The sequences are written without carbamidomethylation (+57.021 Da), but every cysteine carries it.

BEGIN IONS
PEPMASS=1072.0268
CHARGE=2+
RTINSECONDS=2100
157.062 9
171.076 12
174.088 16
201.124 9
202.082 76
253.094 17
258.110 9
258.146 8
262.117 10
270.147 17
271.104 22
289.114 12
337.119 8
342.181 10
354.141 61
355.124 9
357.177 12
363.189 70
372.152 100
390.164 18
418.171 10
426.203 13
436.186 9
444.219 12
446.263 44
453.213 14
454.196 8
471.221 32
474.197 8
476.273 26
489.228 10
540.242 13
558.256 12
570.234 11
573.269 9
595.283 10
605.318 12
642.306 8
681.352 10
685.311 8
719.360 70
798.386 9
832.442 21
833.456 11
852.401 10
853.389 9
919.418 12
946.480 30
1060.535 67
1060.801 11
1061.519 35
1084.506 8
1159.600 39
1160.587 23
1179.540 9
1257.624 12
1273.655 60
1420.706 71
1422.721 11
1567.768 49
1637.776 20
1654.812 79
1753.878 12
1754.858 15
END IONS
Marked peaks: 363.189 is y3; 476.273 is y4; 605.318 is y5; 719.360 is y6; 832.442 is y7; 946.480 is y8; 1060.535 is y9; 1159.600 is y10; 1273.655 is y11; 1420.706 is y12; 1567.768 is y13; 1654.812 is y14; 1753.878 is y15; 202.082 is b2; 289.114 is b3; 390.164 is b4; 489.228 is b5; 258.146 is y2-18; 1637.776 is y14-17; 271.104 is b3-18; 372.152 is b4-18; 471.221 is b5-18; 558.256 is b6-18; 852.401 is b8-18; 853.389 is b8-17; 1179.540 is b11-18; 174.088 is a2; 201.124 is int TV; 262.117 is int FN; 357.177 is int INE
Sequences that fit:
  NSSTVSFFNVNNINEISEK	secure, 99%
Modifications: none | Monoisotopic mass: 2142.0229 Da | Mass error: +7.5 ppm | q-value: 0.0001 | Measured neutral mass: 2142.039 Da | Order not fixed by the main ion series: N1-S2, S17-K19

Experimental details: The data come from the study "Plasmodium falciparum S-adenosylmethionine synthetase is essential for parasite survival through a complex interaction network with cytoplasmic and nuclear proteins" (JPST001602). Sample details: organism: Plasmodium falciparum; strain: NF54; extract: streptavidin pull-down of biotinylated proteins; method: nanoLC-MS/MS Orbitrap Exploris 480 DDA positive mode. Cleaved with trypsin. Fragmentation | HCD.